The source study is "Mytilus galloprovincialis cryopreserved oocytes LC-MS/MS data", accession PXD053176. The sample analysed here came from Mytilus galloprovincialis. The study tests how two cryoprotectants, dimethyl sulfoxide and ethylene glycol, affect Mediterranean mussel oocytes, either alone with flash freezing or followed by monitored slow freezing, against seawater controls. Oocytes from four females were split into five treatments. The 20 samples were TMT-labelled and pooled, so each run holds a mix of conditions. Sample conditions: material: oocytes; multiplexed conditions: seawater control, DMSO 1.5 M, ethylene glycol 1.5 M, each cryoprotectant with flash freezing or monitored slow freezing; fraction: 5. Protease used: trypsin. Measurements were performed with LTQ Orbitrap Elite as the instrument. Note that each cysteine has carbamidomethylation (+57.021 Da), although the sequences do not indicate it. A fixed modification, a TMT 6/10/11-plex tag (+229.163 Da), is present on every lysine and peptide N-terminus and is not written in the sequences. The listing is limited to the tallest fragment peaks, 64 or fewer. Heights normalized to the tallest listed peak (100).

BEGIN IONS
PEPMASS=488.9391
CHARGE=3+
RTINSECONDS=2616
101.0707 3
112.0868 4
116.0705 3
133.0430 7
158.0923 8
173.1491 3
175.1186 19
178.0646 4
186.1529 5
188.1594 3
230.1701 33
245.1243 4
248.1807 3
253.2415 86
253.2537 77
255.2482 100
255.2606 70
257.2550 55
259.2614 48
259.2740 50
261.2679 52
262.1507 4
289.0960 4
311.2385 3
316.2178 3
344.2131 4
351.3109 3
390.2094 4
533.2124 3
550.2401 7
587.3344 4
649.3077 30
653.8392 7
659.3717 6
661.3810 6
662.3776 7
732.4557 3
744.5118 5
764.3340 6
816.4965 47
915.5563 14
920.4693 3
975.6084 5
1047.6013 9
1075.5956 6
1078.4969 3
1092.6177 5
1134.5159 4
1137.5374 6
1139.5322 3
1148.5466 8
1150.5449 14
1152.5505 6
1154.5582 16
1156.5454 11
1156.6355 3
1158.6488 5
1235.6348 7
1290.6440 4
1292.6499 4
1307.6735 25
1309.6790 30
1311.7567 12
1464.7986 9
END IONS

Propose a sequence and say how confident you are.
NKDVCQSR (0.99)

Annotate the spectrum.
175.1186 y1; 262.1507 y2; 390.2094 y3; 550.2401 y4; 649.3077 y5; 764.3340 y6; 344.2131 b1; 816.4965 b3; 1075.5956 b5; 158.0923 y1-NH3; 245.1243 y2-NH3; 533.2124 y4-NH3; 316.2178 a1; 1047.6013 a5; 1464.7986 prec; 101.0707 imm(Q); 112.0868 imm(R-NH3); 133.0430 imm(C(cam)); 230.1701 tag ion

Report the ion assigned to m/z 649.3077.
The ion observed at m/z 649.3077 is y5. It represents the last 5 residues (VCQSR), charge 1+.

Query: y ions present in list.
y1, y2, y3, y4, y5 and y6.

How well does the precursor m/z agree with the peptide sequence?
Computed m/z 488.9380, giving +2.3 ppm error.